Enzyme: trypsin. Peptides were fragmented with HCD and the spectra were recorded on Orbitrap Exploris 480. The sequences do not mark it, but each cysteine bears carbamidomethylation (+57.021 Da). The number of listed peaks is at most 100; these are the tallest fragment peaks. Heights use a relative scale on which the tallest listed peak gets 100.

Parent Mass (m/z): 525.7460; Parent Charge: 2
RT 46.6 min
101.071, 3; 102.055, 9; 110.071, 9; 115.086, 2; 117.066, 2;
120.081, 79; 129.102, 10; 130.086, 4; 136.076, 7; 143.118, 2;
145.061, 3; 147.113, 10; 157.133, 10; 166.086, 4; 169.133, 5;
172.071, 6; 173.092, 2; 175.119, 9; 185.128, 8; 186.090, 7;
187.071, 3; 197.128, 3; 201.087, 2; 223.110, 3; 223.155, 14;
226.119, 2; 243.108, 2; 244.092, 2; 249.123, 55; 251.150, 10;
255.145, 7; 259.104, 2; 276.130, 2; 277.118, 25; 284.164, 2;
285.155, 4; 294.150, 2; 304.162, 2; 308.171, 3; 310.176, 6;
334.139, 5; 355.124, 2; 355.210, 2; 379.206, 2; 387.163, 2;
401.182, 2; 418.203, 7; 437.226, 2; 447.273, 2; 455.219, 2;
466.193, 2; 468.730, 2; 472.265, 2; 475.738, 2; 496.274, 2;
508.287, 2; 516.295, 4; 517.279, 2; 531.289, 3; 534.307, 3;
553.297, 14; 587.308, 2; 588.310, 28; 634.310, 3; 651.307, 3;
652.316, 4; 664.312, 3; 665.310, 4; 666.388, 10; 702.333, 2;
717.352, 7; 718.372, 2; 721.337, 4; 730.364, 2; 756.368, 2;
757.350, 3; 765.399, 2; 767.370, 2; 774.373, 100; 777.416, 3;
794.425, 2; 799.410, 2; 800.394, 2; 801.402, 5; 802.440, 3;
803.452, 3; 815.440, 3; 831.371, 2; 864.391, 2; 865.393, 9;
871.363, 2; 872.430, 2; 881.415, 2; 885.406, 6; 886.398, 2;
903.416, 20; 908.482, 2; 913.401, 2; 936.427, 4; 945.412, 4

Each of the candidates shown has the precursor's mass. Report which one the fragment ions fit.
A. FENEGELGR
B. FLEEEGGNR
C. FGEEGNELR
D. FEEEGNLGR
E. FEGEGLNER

E
Tally of matched b and y ions: 5 for A, 2 for B, 6 for C, 5 for D and 10 for E.

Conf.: 0.99
Marked peaks:
774.37  y7+
120.08  imm F
249.12  a2+
588.31  y5+
277.12  b2+
903.42  y8+
175.12  y1+
102.06  imm E
717.35  y6+
418.20  y3+
885.41  y8-H2O+
334.14  b3+
285.16  int. GLN
757.35  y7-NH3+
531.29  y4+
187.07  int. EG
886.40  y8-NH3+
304.16  y2+
756.37  y7-H2O+
401.18  y3-NH3+
244.09  int. NE
259.10  b2-H2O+
Probable co-eluting peptide: HIPVSVNEDM(ox)VGHK, charge 3, m/z 526.60; its peaks: y1+ 147.11, b2+ 251.15, b4+ 447.27, b5+ 534.31, y7+ 831.37, y8+ 945.41